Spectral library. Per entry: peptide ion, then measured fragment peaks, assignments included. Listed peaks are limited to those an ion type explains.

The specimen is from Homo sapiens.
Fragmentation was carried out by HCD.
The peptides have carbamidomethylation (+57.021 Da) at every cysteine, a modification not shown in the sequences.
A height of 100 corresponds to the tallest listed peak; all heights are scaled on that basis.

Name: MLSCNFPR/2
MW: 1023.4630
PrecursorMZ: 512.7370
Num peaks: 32
120.0805 11 Imm-F
133.0426 1 Imm-C(cam)
158.0924 2 y1-NH3
173.1283 9 int(LS-CO)
175.1187 10 y1
183.1128 1 int(LS-H2O)
201.1232 7 int(LS)
217.1366 76 a2
220.0744 1 int(SC-CO)
245.1318 9 b2
248.0698 7 int(SC)
255.1449 13 y2-NH3
272.1715 12 y2
275.0806 3 int(CN)
314.1526 3 b3-H2O
332.1634 3 b3
347.1597 1 y5(2+)
362.1125 5 int(SCN)
402.2132 3 y3-NH3
419.2395 7 y3
422.1491 2 int(CNF)
509.1801 4 int(SCNF)
516.2563 3 y4-NH3
533.2820 15 y4
676.2859 2 y5-NH3
693.3124 15 y5
762.3328 2 y6-H2O
763.3192 3 y6-NH3
780.3447 100 y6
875.4189 3 y7-H2O
876.4018 1 y7-NH3
893.4283 24 y7
Estimated confidence: 99%